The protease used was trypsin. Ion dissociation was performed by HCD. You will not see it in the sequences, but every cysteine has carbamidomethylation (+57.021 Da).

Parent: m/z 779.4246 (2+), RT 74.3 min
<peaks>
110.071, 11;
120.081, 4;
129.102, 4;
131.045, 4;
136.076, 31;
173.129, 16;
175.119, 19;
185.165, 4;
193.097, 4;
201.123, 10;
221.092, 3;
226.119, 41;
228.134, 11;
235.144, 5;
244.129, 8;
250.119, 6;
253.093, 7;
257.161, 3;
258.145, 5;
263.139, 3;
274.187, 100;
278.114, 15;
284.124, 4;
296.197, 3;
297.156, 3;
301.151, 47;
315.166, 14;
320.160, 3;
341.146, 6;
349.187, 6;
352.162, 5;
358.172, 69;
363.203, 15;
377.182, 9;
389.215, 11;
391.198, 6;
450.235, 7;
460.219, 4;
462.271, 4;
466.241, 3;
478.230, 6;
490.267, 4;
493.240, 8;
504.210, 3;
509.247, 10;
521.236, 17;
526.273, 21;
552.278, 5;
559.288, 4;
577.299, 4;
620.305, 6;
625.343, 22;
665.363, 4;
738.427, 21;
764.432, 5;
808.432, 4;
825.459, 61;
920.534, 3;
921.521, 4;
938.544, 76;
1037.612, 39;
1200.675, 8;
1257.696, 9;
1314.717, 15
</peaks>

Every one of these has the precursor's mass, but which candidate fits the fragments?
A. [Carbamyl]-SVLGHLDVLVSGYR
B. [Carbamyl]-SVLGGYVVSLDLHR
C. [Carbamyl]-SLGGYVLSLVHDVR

Select C ([Carbamyl]-SLGGYVLSLVHDVR). b and y ions matched in the spectrum: 2 for A, 4 for B and 18 for C.

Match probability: 99%
Peak labels: 110.071 = imm(H); 131.045 = b(1); 136.076 = imm(Y); 173.129 = internal-LS-CO; 175.119 = y(1); 193.097 = internal-GY-CO; 201.123 = internal-LS; 221.092 = internal-GY; 226.119 = b(2)-H2O; 228.134 = internal-LGG; 235.144 = internal-YV-CO; 244.129 = b(2); 253.093 = internal-HD; 257.161 = y(2)-NH3; 263.139 = internal-YV; 274.187 = y(2); 278.114 = internal-GGY; 301.151 = b(3); 320.160 = internal-GYV; 352.162 = internal-VHD; 358.172 = b(4); 377.182 = internal-GGYV; 389.215 = y(3); 391.198 = internal-LGGY; 493.240 = a(5); 509.247 = y(4)-NH3; 521.236 = b(5); 526.273 = y(4); 620.305 = b(6); 625.343 = y(5); 738.427 = y(6); 808.432 = y(7)-NH3; 825.459 = y(7); 920.534 = y(8)-H2O; 921.521 = y(8)-NH3; 938.544 = y(8); 1037.612 = y(9); 1200.675 = y(10); 1257.696 = y(11); 1314.717 = y(12)